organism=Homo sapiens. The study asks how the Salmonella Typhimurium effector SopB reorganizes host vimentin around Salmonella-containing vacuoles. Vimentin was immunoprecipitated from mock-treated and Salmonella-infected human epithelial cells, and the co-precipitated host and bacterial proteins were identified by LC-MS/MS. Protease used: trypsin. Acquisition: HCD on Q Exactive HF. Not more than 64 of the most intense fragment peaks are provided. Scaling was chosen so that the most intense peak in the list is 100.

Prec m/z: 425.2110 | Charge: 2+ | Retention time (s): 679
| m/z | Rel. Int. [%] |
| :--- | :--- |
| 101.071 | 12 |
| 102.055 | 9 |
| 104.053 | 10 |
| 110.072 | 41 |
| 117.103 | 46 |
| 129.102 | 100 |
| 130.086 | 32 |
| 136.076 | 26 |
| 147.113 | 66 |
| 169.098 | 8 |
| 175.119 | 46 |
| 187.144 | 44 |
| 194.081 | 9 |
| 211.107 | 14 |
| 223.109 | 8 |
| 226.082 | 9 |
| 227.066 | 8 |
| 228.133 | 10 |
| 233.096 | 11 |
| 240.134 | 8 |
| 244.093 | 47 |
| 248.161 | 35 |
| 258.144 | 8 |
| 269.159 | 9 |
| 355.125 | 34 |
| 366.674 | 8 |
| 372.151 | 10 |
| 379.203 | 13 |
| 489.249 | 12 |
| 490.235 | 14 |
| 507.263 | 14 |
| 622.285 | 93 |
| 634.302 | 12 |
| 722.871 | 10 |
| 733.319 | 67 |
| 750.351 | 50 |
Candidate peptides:
1) VQDQMTK (near certain)
Mods: none | Monoisotopic mass: 848.4062 Da | Mass error: +1.5 ppm | Matched intensity: 65% | Backbone bonds with an ion: 6 of 6 | From protein: Nucleoporin p54 (NUP54, Q7Z3B4) | Protein positions: 339-345 | Measured neutral mass: 848.407 Da | Residues whose order the peaks leave open: none
Peak annotations: 129.102 y(1)-H2O | 622.285 y(5) | 733.319 y(6)-NH3 | 147.113 y(1) | 750.351 y(6) | 244.093 int(QD) | 248.161 y(2) | 130.086 y(1)-NH3 | 507.263 y(4) | 211.107 b(2)-NH3 | 490.235 y(4)-NH3 | 379.203 y(3) | 101.071 immonium Q | 489.249 y(4)-H2O | 233.096 int(MT) | 228.133 b(2) | 372.151 int(QDQ) | 104.053 immonium M | 366.674 y(6)-H2O++